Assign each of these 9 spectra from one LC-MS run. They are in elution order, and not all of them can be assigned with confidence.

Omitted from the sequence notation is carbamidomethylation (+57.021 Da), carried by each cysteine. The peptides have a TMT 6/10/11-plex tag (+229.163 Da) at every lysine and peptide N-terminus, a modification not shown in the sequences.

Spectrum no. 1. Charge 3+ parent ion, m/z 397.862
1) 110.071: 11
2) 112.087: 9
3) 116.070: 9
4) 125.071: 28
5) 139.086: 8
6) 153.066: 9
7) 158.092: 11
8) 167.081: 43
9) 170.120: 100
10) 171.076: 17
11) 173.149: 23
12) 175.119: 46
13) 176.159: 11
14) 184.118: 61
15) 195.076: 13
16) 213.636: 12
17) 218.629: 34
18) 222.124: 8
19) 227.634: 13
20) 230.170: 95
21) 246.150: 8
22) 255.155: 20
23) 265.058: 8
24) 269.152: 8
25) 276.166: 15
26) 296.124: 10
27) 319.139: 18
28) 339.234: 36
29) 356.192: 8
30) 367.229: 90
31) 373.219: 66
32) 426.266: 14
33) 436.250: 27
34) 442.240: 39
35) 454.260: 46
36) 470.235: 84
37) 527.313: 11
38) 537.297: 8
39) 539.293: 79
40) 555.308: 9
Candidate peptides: {"HSTPS(+79.97)PTR": 0.99}
Species: Homo sapiens
Residues whose order the peaks leave open: P4-S5
Annotation: 110.07: immonium H; 112.09: immonium R-17; 158.09: y1-17; 175.12: y1; 184.12: b1^2; 218.63: b2-18^2; 227.63: b2^2; 230.17: whole tag; 265.06: PS(+79.97) internal; 269.15: b3-18^2; 276.17: y2; 319.14: y5^2; 339.23: a1; 356.19: y3-17; 367.23: b1; 373.22: y3; 426.27: a2; 436.25: b2-18; 442.24: y4-98; 454.26: b2; 527.31: a3; 537.30: b3-18; 539.29: y5-98; 555.31: b3

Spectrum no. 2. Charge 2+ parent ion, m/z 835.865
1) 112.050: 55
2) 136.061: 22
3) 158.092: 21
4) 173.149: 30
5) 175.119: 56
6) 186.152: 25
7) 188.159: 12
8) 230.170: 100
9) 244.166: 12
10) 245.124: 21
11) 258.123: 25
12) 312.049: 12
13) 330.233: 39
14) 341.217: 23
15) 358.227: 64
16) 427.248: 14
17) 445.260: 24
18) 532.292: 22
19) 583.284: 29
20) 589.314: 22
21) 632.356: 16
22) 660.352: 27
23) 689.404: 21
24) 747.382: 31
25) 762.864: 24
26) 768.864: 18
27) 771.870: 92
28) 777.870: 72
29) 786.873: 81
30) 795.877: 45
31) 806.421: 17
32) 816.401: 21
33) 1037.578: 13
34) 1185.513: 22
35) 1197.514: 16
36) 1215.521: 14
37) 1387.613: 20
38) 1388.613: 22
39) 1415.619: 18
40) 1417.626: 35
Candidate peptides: {"QSSGASSSS(+79.97)FSSSR": 0.50, "QSSGASS(+79.97)SSFSSSR": 0.30, "QSSGASSS(+79.97)SFSSSR": 0.15}
The peaks do not settle the modification site.
Species: Homo sapiens
Annotation (first sequence): 158.09: y1-17; 175.12: y1; 230.17: whole tag; 245.12: y2-17; 330.23: a1; 358.23: b1; 427.25: b2-18; 445.26: b2; 532.29: b3; 583.28: y5; 589.31: b4; 632.36: a5; 660.35: b5; 747.38: b6; 786.87: precursor-98^2; 816.40: b7-18; 1215.52: y13-98

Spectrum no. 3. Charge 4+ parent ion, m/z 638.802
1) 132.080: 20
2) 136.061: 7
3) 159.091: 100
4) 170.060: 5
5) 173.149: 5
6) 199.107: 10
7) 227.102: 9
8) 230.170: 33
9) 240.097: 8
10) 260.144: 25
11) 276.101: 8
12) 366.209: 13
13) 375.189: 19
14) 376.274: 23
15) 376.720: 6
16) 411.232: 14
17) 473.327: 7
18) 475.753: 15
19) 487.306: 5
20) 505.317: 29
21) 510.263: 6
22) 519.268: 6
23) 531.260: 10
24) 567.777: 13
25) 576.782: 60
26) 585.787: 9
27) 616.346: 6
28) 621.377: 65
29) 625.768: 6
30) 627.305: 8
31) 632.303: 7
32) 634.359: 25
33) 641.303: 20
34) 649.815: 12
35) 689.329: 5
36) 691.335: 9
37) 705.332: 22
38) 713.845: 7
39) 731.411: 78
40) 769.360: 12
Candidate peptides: {"RGHTAS(+79.97)ESDEQQWPEEK": 0.95}
Species: Homo sapiens
Residues whose order the peaks leave open: R1-A5, S6-D9, E10-W13
Annotation: 159.09: immonium W; 199.11: PE-28 internal; 227.10: PE internal; 230.17: whole tag; 366.21: y4^2; 376.27: y1; 376.72: b5^2; 411.23: b6-98^2; 475.75: b7-98^2; 487.31: y2-18; 505.32: y2; 519.27: b8-98^2; 576.78: b9-98^2; 616.35: y3-18; 625.77: b9^2; 634.36: y3; 641.30: b10-98^2; 705.33: b11-98^2; 731.41: y4; 769.36: b12-98^2

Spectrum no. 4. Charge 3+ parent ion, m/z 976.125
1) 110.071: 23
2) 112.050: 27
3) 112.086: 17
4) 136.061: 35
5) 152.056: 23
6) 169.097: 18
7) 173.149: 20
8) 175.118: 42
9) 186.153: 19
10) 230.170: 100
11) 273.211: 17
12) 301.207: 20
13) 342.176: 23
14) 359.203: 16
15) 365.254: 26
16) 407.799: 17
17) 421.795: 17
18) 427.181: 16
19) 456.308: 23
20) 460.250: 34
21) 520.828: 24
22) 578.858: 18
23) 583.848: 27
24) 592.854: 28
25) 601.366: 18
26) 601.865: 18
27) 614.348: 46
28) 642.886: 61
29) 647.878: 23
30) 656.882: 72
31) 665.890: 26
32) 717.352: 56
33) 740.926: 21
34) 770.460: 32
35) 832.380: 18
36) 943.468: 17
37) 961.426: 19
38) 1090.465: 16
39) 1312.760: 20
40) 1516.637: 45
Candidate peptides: {"AAKLS(+79.97)EGSQPAEEEEDQETPSR": 0.98}
Species: Homo sapiens
Residues whose order the peaks leave open: A2-K3, S5-Q9, P10-E13, Q17-E18, P20-S21
Annotation: 112.09: immonium R-17; 169.10: PA internal; 175.12: y1; 230.17: whole tag; 273.21: a1; 301.21: b1; 342.18: y3-17; 359.20: y3; 365.25: b3^2; 421.80: b4^2; 427.18: PAEE internal; 456.31: b5-98^2; 460.25: y4; 520.83: b6-98^2; 592.85: b8-98^2; 656.88: b9-98^2; 717.35: y6; 740.93: b11-98^2; 832.38: y7; 943.47: precursor-98^3; 961.43: y8; 1090.47: y9; 1312.76: b9-98; 1516.64: y13

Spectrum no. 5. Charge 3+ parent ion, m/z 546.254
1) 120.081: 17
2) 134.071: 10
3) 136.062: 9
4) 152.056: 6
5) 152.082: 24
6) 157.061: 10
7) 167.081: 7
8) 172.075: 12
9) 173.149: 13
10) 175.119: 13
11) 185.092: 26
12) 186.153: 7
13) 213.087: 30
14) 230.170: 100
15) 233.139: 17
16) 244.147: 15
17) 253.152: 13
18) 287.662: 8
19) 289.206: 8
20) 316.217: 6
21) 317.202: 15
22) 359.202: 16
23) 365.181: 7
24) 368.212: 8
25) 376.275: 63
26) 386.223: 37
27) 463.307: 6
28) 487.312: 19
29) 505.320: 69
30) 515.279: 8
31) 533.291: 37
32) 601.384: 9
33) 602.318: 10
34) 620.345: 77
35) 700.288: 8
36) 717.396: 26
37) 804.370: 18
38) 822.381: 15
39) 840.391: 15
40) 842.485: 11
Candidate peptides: {"SS(+79.97)FSSDPDEK": 0.95}
Species: Homo sapiens
Residues whose order the peaks leave open: S2-D6
Annotation: 120.08: immonium F; 185.09: DP-28 internal; 213.09: DP internal; 230.17: whole tag; 289.21: a1; 317.20: b1; 359.20: y4^2; 376.28: y1; 386.22: b2-98; 487.31: y2-18; 505.32: y2; 533.29: b3-98; 620.35: y3; 700.29: b4-18; 717.40: y4; 822.38: b6-98

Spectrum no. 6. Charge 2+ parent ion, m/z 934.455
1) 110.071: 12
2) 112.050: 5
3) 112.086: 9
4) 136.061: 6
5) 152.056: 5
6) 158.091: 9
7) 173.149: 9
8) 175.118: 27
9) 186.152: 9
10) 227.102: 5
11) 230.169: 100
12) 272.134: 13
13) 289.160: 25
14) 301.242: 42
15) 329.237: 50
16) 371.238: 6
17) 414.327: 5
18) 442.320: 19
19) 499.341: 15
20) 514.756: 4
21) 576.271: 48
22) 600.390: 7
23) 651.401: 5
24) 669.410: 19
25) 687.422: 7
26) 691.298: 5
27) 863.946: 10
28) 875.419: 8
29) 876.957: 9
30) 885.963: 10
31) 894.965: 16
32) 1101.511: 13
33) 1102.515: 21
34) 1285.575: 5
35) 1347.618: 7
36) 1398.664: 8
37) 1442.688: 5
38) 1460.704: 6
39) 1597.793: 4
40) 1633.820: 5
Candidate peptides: {"VLGTS(+79.97)PEAIDSAENR": 0.99}
Species: Homo sapiens
Residues whose order the peaks leave open: P6-E7, A8-I9, S11-E13
Annotation: 112.09: immonium R-17; 158.09: y1-17; 175.12: y1; 227.10: PE internal; 230.17: whole tag; 272.13: y2-17; 289.16: y2; 301.24: a1; 329.24: b1; 414.33: a2; 442.32: b2; 499.34: b3; 576.27: y5; 600.39: b4; 669.41: b5-98; 691.30: y6; 875.42: y8; 1101.51: y10

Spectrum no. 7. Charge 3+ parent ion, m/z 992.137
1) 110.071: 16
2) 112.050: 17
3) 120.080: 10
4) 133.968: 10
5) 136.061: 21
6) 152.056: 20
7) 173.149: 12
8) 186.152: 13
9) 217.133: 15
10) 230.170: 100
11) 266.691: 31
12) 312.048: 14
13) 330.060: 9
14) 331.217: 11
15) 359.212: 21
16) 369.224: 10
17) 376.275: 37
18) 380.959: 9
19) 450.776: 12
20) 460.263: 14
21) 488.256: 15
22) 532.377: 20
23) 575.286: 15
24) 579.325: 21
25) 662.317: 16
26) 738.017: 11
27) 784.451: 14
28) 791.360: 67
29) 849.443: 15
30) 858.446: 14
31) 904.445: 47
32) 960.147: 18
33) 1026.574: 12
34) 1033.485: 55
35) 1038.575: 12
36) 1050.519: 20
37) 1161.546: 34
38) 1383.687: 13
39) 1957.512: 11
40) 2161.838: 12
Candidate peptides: {"EESSELEQPFAQDTS(+79.97)SVGPDRK": 0.45, "EESSELEQPFAQDTSS(+79.97)VGPDRK": 0.30, "EESSELEQPFAQDT(+79.97)SSVGPDRK": 0.25}
The peaks do not settle the modification site.
Annotation (first sequence): 120.08: immonium F; 230.17: whole tag; 266.69: y2^2; 331.22: a1; 359.21: b1; 376.28: y1; 450.78: y6^2; 460.26: a2; 488.26: b2; 532.38: y2; 575.29: b3; 579.33: y9-98^2; 662.32: b4; 784.45: y5-17; 791.36: b5; 858.45: y14-98^2; 904.45: b6; 1033.49: b7; 1161.55: b8

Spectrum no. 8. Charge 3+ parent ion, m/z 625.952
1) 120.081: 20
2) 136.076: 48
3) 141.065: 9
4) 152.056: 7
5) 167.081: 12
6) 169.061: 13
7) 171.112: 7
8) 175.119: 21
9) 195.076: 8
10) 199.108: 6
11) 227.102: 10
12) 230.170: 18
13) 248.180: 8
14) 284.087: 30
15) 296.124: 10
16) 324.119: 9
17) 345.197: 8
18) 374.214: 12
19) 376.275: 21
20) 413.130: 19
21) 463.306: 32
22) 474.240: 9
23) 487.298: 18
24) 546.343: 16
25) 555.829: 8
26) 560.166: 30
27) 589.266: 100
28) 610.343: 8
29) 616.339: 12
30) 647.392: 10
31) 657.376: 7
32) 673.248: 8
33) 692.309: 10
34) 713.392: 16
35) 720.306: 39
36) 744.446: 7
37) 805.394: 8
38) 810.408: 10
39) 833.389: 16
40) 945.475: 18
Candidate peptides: {"DEDMLYS(+79.97)PELAQR": 0.98}
Species: Homo sapiens
Residues whose order the peaks leave open: Y6-S7, A11-Q12
Annotation: 136.08: immonium Y; 175.12: y1; 199.11: PE-28 internal; 227.10: PE internal; 230.17: whole tag; 345.20: b1; 374.21: y3; 474.24: b2; 487.30: y4; 589.27: b3; 616.34: y5; 692.31: a4; 713.39: y6; 720.31: b4; 805.39: a5; 833.39: b5; 945.48: y8-98

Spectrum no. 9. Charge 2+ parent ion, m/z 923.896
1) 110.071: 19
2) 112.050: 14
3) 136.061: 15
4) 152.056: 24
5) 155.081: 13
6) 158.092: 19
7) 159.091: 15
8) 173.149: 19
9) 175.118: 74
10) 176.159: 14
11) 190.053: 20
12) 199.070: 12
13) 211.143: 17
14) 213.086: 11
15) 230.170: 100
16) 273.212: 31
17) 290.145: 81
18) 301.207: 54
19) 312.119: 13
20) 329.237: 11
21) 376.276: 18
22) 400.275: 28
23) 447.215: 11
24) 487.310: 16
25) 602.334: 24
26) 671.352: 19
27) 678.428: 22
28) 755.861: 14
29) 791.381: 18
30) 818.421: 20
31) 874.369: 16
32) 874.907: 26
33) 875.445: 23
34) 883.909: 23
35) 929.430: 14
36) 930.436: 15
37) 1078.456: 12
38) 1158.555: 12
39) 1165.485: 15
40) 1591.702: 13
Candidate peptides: {"AVSDS(+79.97)FGPGEWDDR": 0.95}
Species: Homo sapiens
Residues whose order the peaks leave open: F6-G7, P8-D12
Annotation: 155.08: GP internal; 158.09: y1-17; 159.09: immonium W; 175.12: y1; 230.17: whole tag; 273.21: a1; 290.15: y2; 301.21: b1; 400.28: b2; 487.31: b3; 602.33: b4; 671.35: b5-98; 818.42: b6-98; 874.37: y7; 874.91: precursor-98^2; 875.45: b7-98; 1078.46: y9; 1158.56: b10-98

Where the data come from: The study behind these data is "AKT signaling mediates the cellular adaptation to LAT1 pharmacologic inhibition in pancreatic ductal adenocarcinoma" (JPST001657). The biological material was derived from Homo sapiens. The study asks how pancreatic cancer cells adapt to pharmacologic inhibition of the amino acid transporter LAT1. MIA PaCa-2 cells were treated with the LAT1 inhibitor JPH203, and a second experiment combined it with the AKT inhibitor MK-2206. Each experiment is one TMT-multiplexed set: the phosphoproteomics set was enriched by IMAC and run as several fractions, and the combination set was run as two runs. Cell lysates digested, labelled with tandem mass tags, phosphopeptides enriched by immobilized metal affinity chromatography (stepwise elution fractions); LC-MS/MS on a Q Exactive with MS2-based TMT quantitation. Proteolysis: trypsin. Spectrometer: Q Exactive.